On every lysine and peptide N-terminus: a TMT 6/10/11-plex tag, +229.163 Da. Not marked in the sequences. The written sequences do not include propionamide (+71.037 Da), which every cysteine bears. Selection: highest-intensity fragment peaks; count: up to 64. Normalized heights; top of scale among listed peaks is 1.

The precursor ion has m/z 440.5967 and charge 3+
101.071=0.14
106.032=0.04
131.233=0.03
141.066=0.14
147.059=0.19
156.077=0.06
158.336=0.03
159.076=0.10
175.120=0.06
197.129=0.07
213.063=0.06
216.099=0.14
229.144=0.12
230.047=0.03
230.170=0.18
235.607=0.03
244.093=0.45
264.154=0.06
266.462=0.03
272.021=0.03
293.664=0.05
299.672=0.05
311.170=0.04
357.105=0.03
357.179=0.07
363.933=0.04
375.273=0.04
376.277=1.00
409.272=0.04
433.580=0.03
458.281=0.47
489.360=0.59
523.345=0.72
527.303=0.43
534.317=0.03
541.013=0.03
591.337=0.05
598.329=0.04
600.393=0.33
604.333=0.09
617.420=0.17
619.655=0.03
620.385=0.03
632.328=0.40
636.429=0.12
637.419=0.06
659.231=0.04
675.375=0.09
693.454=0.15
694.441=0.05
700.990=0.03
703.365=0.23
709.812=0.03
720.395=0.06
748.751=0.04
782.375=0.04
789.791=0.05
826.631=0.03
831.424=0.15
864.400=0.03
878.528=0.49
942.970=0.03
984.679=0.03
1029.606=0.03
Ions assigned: 376.28 [y(1)]; 489.36 [y(2)]; 617.42 [y(3)]; 458.28 [b(2)]; 632.33 [b(3)]; 703.37 [b(4)]; 831.42 [b(5)]; 600.39 [y(3)-NH3]; 604.33 [a(3)]; 675.38 [a(4)]; 101.07 [Imm-Q]; 230.17 [whole tag]
Assignment: LDCAQLK
Confidence: 95%
Modifications: only the fixed ones | Intensity explained: 45% | Bonds covered: 5 of 6 | Protein match: 2',3'-cyclic-nucleotide 3'-phosphodiesterase (Cnp, P16330) | Protein positions: 155-161 | Species: Mus musculus

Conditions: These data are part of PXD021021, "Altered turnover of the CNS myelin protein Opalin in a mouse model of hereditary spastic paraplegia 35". Material from Mus musculus was analysed. Myelin purified from brain by sucrose gradient; acetone precipitation, DTT reduction, acrylamide alkylation, trypsin digestion, TMTsixplex labelling, OFFGEL fractionation (12 fractions), StageTip desalting; Easy-nLC C18 60 min gradient, Orbitrap Velos HCD top10. Recorded for this sample: material: brain myelin; mixed conditions: wild type and FA2H knockout at 6, 13 and 17 months. Peptides were produced with trypsin as the protease. Instrument for these spectra: LTQ Orbitrap Velos. Fragments with a clear isotope pattern were recalculated as singly charged ions.